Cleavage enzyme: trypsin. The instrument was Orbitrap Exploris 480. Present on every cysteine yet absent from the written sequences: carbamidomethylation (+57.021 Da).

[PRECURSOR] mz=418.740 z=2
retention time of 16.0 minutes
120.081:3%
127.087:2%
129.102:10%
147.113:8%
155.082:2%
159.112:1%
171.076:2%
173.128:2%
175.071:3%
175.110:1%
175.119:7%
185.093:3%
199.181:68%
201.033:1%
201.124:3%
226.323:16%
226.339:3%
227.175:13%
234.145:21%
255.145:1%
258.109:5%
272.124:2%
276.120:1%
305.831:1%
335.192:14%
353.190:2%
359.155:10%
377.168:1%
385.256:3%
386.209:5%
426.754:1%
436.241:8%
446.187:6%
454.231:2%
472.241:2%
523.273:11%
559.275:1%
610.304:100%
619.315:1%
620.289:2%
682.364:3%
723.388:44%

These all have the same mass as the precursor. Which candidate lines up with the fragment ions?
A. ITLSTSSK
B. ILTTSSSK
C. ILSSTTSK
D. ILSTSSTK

(C)

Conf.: 0.99
Fragment ions:
129.102  y1-H2O
147.113  y1
173.128  internal LS-CO
175.071  internal SS
199.181  a2
201.124  internal LS
227.175  b2
234.145  y2
258.109  internal SST-H2O
276.120  internal SST
335.192  y3
353.190  y7-H2O^2
377.168  internal SSTT
436.241  y4
523.273  y5
610.304  y6
723.388  y7